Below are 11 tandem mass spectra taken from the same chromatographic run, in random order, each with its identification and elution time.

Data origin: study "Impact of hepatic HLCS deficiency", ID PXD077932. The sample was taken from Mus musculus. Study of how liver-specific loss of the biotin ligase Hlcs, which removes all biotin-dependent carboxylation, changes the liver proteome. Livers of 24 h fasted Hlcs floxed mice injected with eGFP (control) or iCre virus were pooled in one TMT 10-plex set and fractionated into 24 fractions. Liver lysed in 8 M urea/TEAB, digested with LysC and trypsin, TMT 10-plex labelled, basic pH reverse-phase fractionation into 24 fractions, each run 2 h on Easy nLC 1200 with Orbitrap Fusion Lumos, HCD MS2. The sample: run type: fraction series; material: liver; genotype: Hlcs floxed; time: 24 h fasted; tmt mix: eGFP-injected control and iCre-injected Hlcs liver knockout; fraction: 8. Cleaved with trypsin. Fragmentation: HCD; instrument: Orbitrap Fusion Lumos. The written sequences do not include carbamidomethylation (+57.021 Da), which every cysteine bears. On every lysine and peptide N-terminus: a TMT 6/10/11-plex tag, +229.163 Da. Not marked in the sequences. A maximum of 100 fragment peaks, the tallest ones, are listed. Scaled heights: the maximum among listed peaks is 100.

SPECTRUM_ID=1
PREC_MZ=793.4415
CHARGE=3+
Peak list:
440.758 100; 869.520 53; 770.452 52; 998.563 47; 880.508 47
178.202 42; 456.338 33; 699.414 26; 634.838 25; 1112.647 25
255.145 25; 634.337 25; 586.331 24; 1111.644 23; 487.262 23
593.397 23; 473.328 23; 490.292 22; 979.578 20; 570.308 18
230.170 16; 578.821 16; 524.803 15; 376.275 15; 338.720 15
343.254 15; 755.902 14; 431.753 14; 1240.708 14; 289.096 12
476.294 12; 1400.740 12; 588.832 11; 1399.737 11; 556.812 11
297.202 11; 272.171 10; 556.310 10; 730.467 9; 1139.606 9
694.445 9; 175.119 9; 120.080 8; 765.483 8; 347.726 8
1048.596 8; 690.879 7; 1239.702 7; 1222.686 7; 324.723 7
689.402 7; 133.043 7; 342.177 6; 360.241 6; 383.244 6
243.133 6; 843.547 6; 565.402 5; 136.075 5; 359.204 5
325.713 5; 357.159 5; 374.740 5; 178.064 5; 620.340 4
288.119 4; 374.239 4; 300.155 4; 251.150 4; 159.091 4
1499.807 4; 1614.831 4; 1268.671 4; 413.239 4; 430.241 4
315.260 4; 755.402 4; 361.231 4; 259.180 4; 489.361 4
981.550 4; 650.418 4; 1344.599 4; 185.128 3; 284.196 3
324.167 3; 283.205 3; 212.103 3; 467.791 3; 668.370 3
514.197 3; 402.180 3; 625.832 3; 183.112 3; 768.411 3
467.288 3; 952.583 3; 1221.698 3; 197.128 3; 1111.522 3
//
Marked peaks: 133.043 -> C(cam) immonium | 175.119 -> y1 | 185.128 -> int AL | 230.170 -> tag ion | 243.133 -> int LE | 251.150 -> int LH | 255.145 -> y2-NH3 | 272.171 -> y2 | 284.196 -> int VAL | 288.119 -> int TAD | 289.096 -> int CQ | 297.202 -> b3²⁺ | 300.155 -> int EVA | 315.260 -> a1 | 338.720 -> b4-H2O²⁺ | 342.177 -> y3-NH3 | 343.254 -> b1 | 347.726 -> b4²⁺ | 359.204 -> y3 | 374.239 -> b5-H2O²⁺ | 383.244 -> b5²⁺ | 402.180 -> int CQL | 413.239 -> int LEVA | 430.241 -> y4 | 431.753 -> b6-H2O²⁺ | 440.758 -> b6²⁺ | 456.338 -> b2 | 487.262 -> y5 | 490.292 -> b7²⁺ | 565.402 -> a3 | 570.308 -> b8²⁺ | 586.331 -> y6 | 593.397 -> b3 | 634.337 -> b9²⁺ | 634.838 -> b9²⁺ 13C | 690.879 -> b10²⁺ | 694.445 -> b4 | 699.414 -> y7 | 755.402 -> b11²⁺ | 765.483 -> b5 | 770.452 -> y8 | 869.520 -> y9 | 880.508 -> b6 | 979.578 -> b7 | 998.563 -> y10 | 1111.644 -> y11 | 1112.647 -> y11 13C | 1139.606 -> b8 | 1221.698 -> y12-H2O | 1222.686 -> y12-NH3 | 1239.702 -> y12 | 1399.737 -> y13 | 1400.740 -> y13 13C
Call: LLHTADVCQLEVALVGASPR [confident]
Elution time: 69.0 minutes

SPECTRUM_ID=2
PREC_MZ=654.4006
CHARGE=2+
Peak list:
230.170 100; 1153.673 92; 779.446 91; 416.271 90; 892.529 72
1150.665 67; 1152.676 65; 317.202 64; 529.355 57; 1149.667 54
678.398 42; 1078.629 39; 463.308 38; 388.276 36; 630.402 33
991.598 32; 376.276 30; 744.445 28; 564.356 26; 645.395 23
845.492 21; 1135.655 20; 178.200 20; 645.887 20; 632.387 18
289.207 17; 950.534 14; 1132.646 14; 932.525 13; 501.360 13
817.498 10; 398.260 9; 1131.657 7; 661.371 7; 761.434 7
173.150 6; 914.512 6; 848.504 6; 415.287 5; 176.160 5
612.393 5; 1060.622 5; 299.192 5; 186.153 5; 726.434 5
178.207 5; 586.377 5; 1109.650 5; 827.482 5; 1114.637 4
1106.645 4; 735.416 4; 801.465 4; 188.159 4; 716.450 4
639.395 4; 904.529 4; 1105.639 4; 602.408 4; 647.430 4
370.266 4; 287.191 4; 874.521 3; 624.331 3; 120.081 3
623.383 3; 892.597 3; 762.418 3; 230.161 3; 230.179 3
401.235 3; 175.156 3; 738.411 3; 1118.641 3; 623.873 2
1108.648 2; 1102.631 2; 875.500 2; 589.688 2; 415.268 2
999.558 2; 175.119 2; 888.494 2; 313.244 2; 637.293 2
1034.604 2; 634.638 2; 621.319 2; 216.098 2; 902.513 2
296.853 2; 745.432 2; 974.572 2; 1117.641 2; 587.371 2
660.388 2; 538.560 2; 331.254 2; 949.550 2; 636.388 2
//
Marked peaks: 216.098 -> int TN | 230.170 -> tag ion | 289.207 -> a1 | 317.202 -> b1 | 376.276 -> y1 | 388.276 -> a2 | 398.260 -> b2-H2O | 416.271 -> b2 | 463.308 -> y2 | 501.360 -> a3 | 529.355 -> b3 | 564.356 -> y3 | 602.408 -> a4 | 612.393 -> b4-H2O | 630.402 -> b4 | 645.395 -> prec-H2O²⁺ | 645.887 -> prec-NH3²⁺ | 660.388 -> y4-H2O | 661.371 -> y4-NH3 | 678.398 -> y4 | 716.450 -> a5 | 726.434 -> b5-H2O | 744.445 -> b5 | 761.434 -> y5-H2O | 762.418 -> y5-NH3 | 779.446 -> y5 | 817.498 -> a6 | 827.482 -> b6-H2O | 845.492 -> b6 | 874.521 -> y6-H2O | 875.500 -> y6-NH3 | 892.529 -> y6 | 904.529 -> a7 | 914.512 -> b7-H2O | 932.525 -> b7 | 974.572 -> y7-NH3 | 991.598 -> y7
Call: SVITNTSK [confident]
Elution time: 34.3 minutes

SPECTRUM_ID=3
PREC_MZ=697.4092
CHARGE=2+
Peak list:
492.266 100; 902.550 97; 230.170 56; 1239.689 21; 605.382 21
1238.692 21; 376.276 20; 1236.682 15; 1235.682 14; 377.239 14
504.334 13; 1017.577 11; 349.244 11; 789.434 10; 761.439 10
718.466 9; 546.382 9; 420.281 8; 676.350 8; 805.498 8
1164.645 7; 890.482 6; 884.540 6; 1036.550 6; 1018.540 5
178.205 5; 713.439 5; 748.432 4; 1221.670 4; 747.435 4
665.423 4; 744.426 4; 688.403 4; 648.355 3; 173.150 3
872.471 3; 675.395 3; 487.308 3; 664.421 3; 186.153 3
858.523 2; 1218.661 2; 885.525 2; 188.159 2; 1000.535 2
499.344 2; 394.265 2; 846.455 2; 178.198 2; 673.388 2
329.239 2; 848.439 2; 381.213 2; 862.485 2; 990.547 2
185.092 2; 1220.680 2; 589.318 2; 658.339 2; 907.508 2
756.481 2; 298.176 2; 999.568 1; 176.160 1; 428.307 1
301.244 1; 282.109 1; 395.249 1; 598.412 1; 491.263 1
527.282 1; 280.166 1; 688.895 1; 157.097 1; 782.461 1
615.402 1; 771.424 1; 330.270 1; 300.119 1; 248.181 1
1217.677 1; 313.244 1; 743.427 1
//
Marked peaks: 157.097 -> int PS-CO | 185.092 -> int PS | 230.170 -> tag ion | 280.166 -> int PSL-H2O | 282.109 -> int DPS-H2O | 298.176 -> int PSL | 300.119 -> int DPS | 349.244 -> a1 | 376.276 -> y1 | 377.239 -> b1 | 487.308 -> y2-NH3 | 492.266 -> b2 | 504.334 -> y2 | 527.282 -> int PSLTQ | 589.318 -> b3 | 605.382 -> y3 | 648.355 -> a4 | 658.339 -> b4-H2O | 676.350 -> b4 | 688.403 -> prec-H2O²⁺ | 688.895 -> prec-NH3²⁺ | 718.466 -> y4 | 761.439 -> a5 | 771.424 -> b5-H2O | 789.434 -> b5 | 805.498 -> y5 | 862.485 -> a6 | 872.471 -> b6-H2O | 884.540 -> y6-H2O | 885.525 -> y6-NH3 | 890.482 -> b6 | 902.550 -> y6 | 990.547 -> a7 | 999.568 -> y7-H2O | 1000.535 -> b7-H2O | 1017.577 -> y7 | 1018.540 -> b7
Call: FDPSLTQK [confident]
Elution time: 54.2 minutes

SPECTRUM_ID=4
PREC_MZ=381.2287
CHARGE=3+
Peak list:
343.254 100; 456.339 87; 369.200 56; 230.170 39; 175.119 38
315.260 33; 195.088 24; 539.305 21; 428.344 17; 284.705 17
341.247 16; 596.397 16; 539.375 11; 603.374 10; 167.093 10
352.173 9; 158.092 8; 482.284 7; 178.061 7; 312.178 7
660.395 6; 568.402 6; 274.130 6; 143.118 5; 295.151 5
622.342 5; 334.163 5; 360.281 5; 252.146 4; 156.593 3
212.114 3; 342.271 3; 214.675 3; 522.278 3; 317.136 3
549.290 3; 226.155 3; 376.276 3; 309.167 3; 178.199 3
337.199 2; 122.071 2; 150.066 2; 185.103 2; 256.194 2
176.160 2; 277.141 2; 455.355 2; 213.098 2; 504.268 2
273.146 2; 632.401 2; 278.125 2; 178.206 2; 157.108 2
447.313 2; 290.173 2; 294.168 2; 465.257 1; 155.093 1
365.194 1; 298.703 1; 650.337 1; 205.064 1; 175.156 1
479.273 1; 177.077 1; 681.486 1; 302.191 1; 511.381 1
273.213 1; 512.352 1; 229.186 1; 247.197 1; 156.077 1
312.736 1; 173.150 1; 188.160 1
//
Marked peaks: 156.593 -> y2²⁺ | 157.108 -> y1-H2O | 158.092 -> y1-NH3 | 167.093 -> int GH-CO | 175.119 -> y1 | 185.103 -> y3²⁺ | 195.088 -> int GH | 205.064 -> int M(+15.99)G | 230.170 -> tag ion | 294.168 -> y2-H2O | 295.151 -> y2-NH3 | 312.178 -> y2 | 315.260 -> a1 | 343.254 -> b1 | 352.173 -> y3-NH3 | 365.194 -> int GIGH | 369.200 -> y3 | 428.344 -> a2 | 456.339 -> b2 | 465.257 -> y4-NH3 | 482.284 -> y4 | 522.278 -> y5-NH3 | 539.305 -> y5 | 539.375 -> b3-CH4SO | 596.397 -> b4-CH4SO | 603.374 -> b3 | 622.342 -> y6-CH4SO | 632.401 -> a4 | 660.395 -> b4
Call: LIM(+15.99)GIGHR [confident]
Elution time: 38.8 minutes

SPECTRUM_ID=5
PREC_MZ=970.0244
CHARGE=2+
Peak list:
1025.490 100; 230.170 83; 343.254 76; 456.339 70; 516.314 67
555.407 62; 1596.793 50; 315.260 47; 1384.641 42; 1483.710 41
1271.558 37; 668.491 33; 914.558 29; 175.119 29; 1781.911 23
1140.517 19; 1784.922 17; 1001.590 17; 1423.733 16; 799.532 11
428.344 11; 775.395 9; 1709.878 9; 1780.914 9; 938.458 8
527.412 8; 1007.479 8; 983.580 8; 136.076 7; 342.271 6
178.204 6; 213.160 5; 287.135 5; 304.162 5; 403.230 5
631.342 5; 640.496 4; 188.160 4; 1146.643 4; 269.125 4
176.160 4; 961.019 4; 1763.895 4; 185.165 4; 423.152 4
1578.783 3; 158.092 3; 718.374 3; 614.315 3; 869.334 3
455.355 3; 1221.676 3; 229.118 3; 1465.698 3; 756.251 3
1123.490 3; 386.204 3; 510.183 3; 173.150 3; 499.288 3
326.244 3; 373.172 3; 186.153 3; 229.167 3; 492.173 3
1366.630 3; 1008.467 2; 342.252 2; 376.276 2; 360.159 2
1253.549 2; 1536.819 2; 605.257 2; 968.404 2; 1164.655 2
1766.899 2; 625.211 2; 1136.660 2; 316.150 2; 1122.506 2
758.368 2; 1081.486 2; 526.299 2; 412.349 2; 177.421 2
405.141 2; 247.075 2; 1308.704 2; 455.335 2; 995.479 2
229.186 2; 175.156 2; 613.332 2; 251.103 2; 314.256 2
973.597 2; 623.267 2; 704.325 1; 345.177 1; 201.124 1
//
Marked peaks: 136.076 -> Y immonium | 158.092 -> y1-NH3 | 175.119 -> y1 | 185.165 -> int IV-CO | 201.124 -> int DL-CO | 213.160 -> int IV | 229.118 -> int DL | 230.170 -> tag ion | 247.075 -> int MD | 251.103 -> int SY | 287.135 -> y2-NH3 | 304.162 -> y2 | 315.260 -> a1 | 316.150 -> int SDL | 326.244 -> int IVI | 343.254 -> b1 | 360.159 -> int IMD | 373.172 -> int GSDL | 386.204 -> y3-NH3 | 403.230 -> y3 | 423.152 -> int DSYG | 428.344 -> a2 | 456.339 -> b2 | 499.288 -> y4-NH3 | 516.314 -> y4 | 527.412 -> a3 | 555.407 -> b3 | 613.332 -> y5-H2O | 614.315 -> y5-NH3 | 631.342 -> y5 | 640.496 -> a4 | 668.491 -> b4 | 718.374 -> y6 | 758.368 -> y7-NH3 | 775.395 -> y7 | 799.532 -> b5 | 914.558 -> b6 | 938.458 -> y8 | 961.019 -> prec-H2O²⁺ | 973.597 -> a7 | 983.580 -> b7-H2O | 1001.590 -> b7 | 1007.479 -> y9-H2O | 1008.467 -> y9-NH3 | 1025.490 -> y9 | 1122.506 -> y10-H2O | 1123.490 -> y10-NH3 | 1136.660 -> a8 | 1140.517 -> y10 | 1146.643 -> b8-H2O | 1164.655 -> b8 | 1221.676 -> b9 | 1253.549 -> y11-H2O | 1271.558 -> y11 | 1308.704 -> b10 | 1366.630 -> y12-H2O | 1384.641 -> y12 | 1423.733 -> b11 | 1465.698 -> y13-H2O | 1483.710 -> y13 | 1536.819 -> b12 | 1578.783 -> y14-H2O | 1596.793 -> y14
Call: IIVIMDSYGSDLVER [confident]
Elution time: 73.4 minutes

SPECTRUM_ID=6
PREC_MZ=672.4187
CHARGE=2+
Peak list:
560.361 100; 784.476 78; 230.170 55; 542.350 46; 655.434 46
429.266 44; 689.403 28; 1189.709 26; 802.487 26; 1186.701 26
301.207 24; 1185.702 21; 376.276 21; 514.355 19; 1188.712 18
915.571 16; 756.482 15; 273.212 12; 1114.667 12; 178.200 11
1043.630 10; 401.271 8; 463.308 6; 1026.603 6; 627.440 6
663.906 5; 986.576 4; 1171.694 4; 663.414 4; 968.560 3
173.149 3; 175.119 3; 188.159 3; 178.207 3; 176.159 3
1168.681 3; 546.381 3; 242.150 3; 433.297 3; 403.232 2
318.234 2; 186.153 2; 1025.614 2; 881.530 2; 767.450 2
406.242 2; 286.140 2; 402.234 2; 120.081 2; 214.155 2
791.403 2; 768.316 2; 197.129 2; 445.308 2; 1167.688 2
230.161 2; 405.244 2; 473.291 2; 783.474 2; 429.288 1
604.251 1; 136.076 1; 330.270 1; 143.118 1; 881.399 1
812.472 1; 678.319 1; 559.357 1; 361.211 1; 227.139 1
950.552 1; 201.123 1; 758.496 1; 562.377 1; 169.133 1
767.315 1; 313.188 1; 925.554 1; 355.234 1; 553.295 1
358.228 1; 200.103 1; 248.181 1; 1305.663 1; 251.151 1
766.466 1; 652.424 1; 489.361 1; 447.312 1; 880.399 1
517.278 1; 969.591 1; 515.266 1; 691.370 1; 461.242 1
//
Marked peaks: 214.155 -> int QL-CO | 230.170 -> tag ion | 242.150 -> int QL | 273.212 -> a1 | 301.207 -> b1 | 355.234 -> int QLL | 376.276 -> y1 | 401.271 -> a2 | 429.266 -> b2 | 463.308 -> y2 | 514.355 -> a3 | 542.350 -> b3 | 560.361 -> y3 | 627.440 -> a4 | 655.434 -> b4 | 663.414 -> prec-H2O²⁺ | 663.906 -> prec-NH3²⁺ | 689.403 -> y4 | 756.482 -> a5 | 766.466 -> b5-H2O | 767.450 -> b5-NH3 | 784.476 -> b5 | 802.487 -> y5 | 881.530 -> b6 | 915.571 -> y6 | 950.552 -> b7-H2O | 968.560 -> b7 | 1025.614 -> y7-H2O | 1026.603 -> y7-NH3 | 1043.630 -> y7
Call: AQLLEPSK [confident]
Elution time: 49.2 minutes

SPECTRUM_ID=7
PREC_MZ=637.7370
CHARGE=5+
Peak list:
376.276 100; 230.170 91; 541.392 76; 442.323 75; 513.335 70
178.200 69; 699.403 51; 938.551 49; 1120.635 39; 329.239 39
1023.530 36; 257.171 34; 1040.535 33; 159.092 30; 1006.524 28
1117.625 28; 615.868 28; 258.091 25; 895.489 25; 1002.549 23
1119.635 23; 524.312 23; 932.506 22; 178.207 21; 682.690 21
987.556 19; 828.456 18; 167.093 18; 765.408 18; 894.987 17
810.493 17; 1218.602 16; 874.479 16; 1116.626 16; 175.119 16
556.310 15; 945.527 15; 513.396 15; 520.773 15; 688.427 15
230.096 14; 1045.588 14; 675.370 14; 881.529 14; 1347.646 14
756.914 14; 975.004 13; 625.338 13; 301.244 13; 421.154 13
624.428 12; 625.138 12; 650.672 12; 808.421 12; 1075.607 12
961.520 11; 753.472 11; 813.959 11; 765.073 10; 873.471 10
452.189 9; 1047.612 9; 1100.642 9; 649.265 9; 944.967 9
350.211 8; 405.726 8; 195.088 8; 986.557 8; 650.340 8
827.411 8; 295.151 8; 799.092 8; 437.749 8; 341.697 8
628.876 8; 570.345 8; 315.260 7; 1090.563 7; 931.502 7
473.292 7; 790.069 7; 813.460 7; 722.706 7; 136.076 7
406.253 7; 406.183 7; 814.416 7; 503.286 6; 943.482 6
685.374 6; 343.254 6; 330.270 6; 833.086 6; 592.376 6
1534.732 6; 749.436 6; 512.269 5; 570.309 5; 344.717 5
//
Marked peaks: 136.076 -> Y immonium | 159.092 -> W immonium | 167.093 -> int GH-CO | 195.088 -> int GH | 230.096 -> int PC-CO | 230.170 -> tag ion | 257.171 -> y2²⁺ | 258.091 -> int PC | 301.244 -> a1 | 329.239 -> b1 | 341.697 -> y3-NH3²⁺ | 350.211 -> y3²⁺ | 376.276 -> y1 | 405.726 -> y4-H2O²⁺ | 421.154 -> int PCY | 442.323 -> b2 | 473.292 -> int DK | 513.335 -> y2 | 513.396 -> a3 | 520.773 -> y6²⁺ | 541.392 -> b3 | 570.309 -> b9²⁺ | 570.345 -> int DKP | 624.428 -> b4-CH4SO | 649.265 -> int PCYLD | 650.340 -> y11³⁺ | 650.672 -> y11³⁺ 13C | 682.690 -> y12³⁺ | 685.374 -> int DKPD | 688.427 -> b4 | 749.436 -> int YLDK | 753.472 -> b5-CH4SO | 756.914 -> y8²⁺ | 790.069 -> y16³⁺ | 810.493 -> b6-CH4SO | 813.460 -> y9²⁺ | 813.959 -> y9²⁺ 13C | 828.456 -> y4 | 833.086 -> y17³⁺ | 881.529 -> b7-CH4SO | 894.987 -> y10²⁺ | 895.489 -> y10²⁺ 13C | 938.551 -> b8-CH4SO | 943.482 -> y5 | 945.527 -> b7 | 975.004 -> y11²⁺ | 1002.549 -> b8 | 1006.524 -> int PCYLDK | 1023.530 -> y12²⁺ | 1040.535 -> y6 | 1075.607 -> b9-CH4SO
Call: VLVM(+15.99)EGAGHPCYLDKPDEWHK [confident]
Elution time: 56.2 minutes

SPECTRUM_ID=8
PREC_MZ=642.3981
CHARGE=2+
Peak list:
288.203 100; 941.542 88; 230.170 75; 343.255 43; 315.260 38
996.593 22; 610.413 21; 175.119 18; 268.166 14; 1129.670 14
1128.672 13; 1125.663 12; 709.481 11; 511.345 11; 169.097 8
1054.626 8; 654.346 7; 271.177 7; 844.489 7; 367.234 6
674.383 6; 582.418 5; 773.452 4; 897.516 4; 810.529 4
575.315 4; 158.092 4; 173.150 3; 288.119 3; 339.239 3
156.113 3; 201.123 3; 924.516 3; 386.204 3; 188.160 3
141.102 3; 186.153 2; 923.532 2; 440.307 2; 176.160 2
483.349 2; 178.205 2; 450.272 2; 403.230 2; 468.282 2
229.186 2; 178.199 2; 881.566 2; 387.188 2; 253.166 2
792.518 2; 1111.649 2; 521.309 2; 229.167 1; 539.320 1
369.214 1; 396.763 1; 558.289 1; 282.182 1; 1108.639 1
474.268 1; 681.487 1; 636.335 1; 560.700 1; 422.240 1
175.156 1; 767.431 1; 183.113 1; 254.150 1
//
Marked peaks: 141.102 -> int PA-CO | 158.092 -> y1-NH3 | 169.097 -> int PA | 175.119 -> y1 | 183.113 -> int VT-H2O | 201.123 -> int VT | 230.170 -> tag ion | 268.166 -> int PAV | 271.177 -> y2-NH3 | 288.119 -> int TAD | 288.203 -> y2 | 315.260 -> a1 | 343.255 -> b1 | 367.234 -> int PAVV | 386.204 -> y3-NH3 | 387.188 -> int VTAD | 403.230 -> y3 | 440.307 -> b2 | 468.282 -> int PAVVT | 474.268 -> y4 | 483.349 -> a3 | 511.345 -> b3 | 539.320 -> int PAVVTA | 558.289 -> y5-NH3 | 575.315 -> y5 | 582.418 -> a4 | 610.413 -> b4 | 674.383 -> y6 | 681.487 -> a5 | 709.481 -> b5 | 773.452 -> y7 | 792.518 -> b6-H2O | 810.529 -> b6 | 844.489 -> y8 | 881.566 -> b7 | 923.532 -> y9-H2O | 924.516 -> y9-NH3 | 941.542 -> y9 | 996.593 -> b8
Call: LPAVVTADLR [confident]
Elution time: 61.5 minutes

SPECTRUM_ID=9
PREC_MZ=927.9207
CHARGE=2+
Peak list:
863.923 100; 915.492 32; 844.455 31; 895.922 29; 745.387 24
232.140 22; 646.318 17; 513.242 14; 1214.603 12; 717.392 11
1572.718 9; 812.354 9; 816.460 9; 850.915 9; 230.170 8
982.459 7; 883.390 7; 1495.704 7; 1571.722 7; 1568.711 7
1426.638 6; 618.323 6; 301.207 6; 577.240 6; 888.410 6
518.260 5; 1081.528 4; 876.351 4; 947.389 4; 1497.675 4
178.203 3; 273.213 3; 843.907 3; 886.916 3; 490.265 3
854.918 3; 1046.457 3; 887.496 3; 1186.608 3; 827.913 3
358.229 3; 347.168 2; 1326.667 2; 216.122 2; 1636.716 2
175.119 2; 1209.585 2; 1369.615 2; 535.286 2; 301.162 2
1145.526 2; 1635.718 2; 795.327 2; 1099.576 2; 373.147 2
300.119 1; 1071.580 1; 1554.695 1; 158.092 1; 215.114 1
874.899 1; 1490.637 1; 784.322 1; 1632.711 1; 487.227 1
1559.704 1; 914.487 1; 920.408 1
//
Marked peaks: 158.092 -> y1-NH3 | 175.119 -> y1 | 215.114 -> y2-NH3 | 230.170 -> tag ion | 232.140 -> y2 | 273.213 -> a1 | 300.119 -> int PSD | 301.207 -> b1 | 347.168 -> y3 | 358.229 -> b2 | 490.265 -> a3 | 518.260 -> b3 | 577.240 -> y5-CH4SO | 618.323 -> a4 | 646.318 -> b4 | 717.392 -> a5 | 745.387 -> b5 | 816.460 -> a6 | 844.455 -> b6 | 876.351 -> y8-CH4SO | 887.496 -> a7 | 895.922 -> prec-CH4SO²⁺ | 915.492 -> b7 | 947.389 -> y9-CH4SO | 1046.457 -> y10-CH4SO | 1071.580 -> a9 | 1099.576 -> b9 | 1145.526 -> y11-CH4SO | 1186.608 -> a10 | 1214.603 -> b10 | 1490.637 -> y14-CH4SO | 1559.704 -> b13-CH4SO
Call: AGCQVVAPSDM(+15.99)M(+15.99)DGR [confident]
Elution time: 29.8 minutes

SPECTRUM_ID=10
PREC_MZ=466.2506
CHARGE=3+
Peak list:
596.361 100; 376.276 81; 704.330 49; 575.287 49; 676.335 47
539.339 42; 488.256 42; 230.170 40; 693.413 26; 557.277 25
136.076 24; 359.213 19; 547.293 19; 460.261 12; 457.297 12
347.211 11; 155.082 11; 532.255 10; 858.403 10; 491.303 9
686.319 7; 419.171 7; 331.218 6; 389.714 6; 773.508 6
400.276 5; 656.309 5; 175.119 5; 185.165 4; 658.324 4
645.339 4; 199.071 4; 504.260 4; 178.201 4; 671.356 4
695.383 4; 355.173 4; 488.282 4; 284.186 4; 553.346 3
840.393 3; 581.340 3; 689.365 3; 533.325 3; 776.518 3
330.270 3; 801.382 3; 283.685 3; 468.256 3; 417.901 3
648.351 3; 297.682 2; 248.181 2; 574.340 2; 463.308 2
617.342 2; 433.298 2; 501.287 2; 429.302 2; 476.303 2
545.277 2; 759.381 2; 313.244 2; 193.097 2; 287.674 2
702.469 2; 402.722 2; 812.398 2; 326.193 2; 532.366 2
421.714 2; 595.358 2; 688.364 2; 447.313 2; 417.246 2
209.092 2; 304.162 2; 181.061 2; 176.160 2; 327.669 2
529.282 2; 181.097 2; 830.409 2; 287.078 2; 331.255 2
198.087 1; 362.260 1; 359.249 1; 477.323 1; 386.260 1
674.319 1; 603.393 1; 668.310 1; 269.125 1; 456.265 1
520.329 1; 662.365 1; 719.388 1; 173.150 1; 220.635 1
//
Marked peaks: 136.076 -> Y immonium | 155.082 -> int PG | 230.170 -> tag ion | 331.218 -> a1 | 347.211 -> y4²⁺ | 359.213 -> b1 | 359.249 -> y1-NH3 | 376.276 -> y1 | 402.722 -> y5-H2O²⁺ | 460.261 -> a2 | 488.256 -> b2 | 539.339 -> y2 | 547.293 -> a3 | 557.277 -> b3-H2O | 575.287 -> b3 | 596.361 -> y3 | 676.335 -> a4 | 686.319 -> b4-H2O | 693.413 -> y4 | 704.330 -> b4 | 801.382 -> b5 | 830.409 -> a6 | 840.393 -> b6-H2O | 858.403 -> b6
Call: EESEPGYK [confident]
Elution time: 30.3 minutes

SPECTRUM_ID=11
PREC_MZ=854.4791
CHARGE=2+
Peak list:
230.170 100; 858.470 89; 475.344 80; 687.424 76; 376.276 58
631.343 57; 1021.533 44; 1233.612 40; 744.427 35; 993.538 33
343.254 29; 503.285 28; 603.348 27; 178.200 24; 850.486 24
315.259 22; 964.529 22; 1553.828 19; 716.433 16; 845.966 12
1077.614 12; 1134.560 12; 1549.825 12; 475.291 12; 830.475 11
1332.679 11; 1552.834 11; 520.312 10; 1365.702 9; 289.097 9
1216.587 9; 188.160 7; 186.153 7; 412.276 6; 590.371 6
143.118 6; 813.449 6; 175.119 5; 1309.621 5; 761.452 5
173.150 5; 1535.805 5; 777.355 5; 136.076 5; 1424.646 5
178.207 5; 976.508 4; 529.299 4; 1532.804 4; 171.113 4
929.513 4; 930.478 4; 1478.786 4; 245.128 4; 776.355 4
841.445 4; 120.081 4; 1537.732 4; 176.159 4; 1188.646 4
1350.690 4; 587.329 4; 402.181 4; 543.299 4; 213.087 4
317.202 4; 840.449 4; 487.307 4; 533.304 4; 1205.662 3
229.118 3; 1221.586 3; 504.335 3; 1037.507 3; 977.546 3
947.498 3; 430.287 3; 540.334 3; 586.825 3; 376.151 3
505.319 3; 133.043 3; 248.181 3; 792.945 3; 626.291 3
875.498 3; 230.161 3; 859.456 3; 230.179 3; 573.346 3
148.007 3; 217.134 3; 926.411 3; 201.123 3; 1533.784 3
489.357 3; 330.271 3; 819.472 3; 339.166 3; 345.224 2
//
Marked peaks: 133.043 -> C(cam) immonium | 136.076 -> Y immonium | 213.087 -> int PD | 230.170 -> tag ion | 289.097 -> int CQ | 315.259 -> a1 | 343.254 -> b1 | 376.151 -> int YPD | 376.276 -> y1 | 402.181 -> int CQL | 475.291 -> a2 | 475.344 -> y2 | 503.285 -> b2 | 573.346 -> y3-NH3 | 590.371 -> y3 | 631.343 -> b3 | 687.424 -> y4 | 716.433 -> a4 | 744.427 -> b4 | 830.475 -> a5 | 841.445 -> b5-NH3 | 845.966 -> prec-NH3²⁺ | 850.486 -> y5 | 858.470 -> b5 | 947.498 -> y6-NH3 | 964.529 -> y6 | 993.538 -> a6 | 1021.533 -> b6 | 1077.614 -> y7 | 1188.646 -> y8-NH3 | 1205.662 -> y8 | 1216.587 -> b8-NH3 | 1233.612 -> b8 | 1332.679 -> b9 | 1365.702 -> y9
Call: LCQLNYPDVK [confident]
Elution time: 57.9 minutes